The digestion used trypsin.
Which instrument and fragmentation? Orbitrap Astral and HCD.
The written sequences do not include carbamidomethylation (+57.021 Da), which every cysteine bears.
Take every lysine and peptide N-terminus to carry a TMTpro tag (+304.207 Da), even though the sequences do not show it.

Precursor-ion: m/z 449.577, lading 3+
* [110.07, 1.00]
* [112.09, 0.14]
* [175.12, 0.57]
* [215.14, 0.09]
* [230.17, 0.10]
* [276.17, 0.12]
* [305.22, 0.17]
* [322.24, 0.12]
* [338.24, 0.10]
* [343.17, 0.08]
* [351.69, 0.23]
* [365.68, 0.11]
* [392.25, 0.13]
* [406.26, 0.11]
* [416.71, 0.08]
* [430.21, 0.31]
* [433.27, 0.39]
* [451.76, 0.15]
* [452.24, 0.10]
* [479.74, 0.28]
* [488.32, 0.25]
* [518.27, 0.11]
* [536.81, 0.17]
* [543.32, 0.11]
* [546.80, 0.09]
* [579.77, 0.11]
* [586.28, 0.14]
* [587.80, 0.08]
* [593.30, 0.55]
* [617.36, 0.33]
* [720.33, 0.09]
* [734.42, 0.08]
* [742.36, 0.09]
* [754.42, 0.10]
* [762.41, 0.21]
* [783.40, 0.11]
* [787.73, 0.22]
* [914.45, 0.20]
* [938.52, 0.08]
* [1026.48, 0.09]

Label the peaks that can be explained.
110.07 Imm-H | 112.09 Imm-R-NH3 | 175.12 y1 | 215.14 internal LT | 276.17 y2 | 305.22 tag ion | 365.68 b3 2+ | 430.21 b4 2+ | 433.27 b1 | 479.74 b5 2+ | 488.32 y4 | 593.30 b2 | 617.36 y5 | 754.42 y6 | 914.45 y7

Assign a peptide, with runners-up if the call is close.
QCHEVLTR (99%)